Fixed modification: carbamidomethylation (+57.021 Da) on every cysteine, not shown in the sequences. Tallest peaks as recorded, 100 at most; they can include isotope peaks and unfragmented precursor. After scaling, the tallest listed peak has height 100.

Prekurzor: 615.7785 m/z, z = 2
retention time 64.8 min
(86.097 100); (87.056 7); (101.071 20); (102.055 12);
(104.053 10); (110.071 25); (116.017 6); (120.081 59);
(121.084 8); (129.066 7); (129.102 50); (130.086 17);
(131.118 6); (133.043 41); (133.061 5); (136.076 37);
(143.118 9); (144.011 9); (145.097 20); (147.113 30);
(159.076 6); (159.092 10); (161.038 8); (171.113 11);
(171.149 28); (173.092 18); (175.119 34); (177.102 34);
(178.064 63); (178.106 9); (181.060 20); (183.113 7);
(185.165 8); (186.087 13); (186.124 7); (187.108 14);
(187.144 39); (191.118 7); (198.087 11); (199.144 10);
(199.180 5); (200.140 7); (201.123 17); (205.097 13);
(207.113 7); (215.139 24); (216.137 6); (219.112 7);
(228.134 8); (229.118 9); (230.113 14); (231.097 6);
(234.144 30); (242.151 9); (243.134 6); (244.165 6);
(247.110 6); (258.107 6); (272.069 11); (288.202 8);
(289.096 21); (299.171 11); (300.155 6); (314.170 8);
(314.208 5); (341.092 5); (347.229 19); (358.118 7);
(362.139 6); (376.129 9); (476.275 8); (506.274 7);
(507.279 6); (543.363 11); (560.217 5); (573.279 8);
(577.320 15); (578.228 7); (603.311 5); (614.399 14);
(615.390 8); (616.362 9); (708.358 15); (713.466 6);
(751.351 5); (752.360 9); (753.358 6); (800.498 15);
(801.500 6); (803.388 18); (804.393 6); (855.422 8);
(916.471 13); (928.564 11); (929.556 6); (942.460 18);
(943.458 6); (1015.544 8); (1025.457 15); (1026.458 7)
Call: CQSFMTELSK
Match probability: 99%
Modifications: only the fixed ones; Molecular formula: C51H83N13O18S2; Backbone bonds with an ion: 8 of 9; Peptide ends: one end was not made by the enzyme; Residues whose order the peaks leave open: C1-Q2
Peak identities:
  86.10 L/I immonium
  120.08 F immonium
  129.10 y1-H2O
  133.04 a1
  147.11 y1
  234.14 y2
  289.10 b2
  101.07 Q immonium
  347.23 y3
  942.46 y8
  130.09 y1-NH3
  577.32 y5
  708.36 y6
  102.06 E immonium
  272.07 b2-NH3
  104.05 M immonium
  376.13 b3
  855.42 y7
  121.08 F immonium isotope
  476.28 y4
  358.12 b3-H2O
  362.14 int(MTE)
  943.46 y8 isotope
  216.14 y2-H2O

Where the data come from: The sample: organism: human gut metagenome; material: feces. Proteins were digested with trypsin. The mass spectrometer used for acquisition was Q Exactive HF.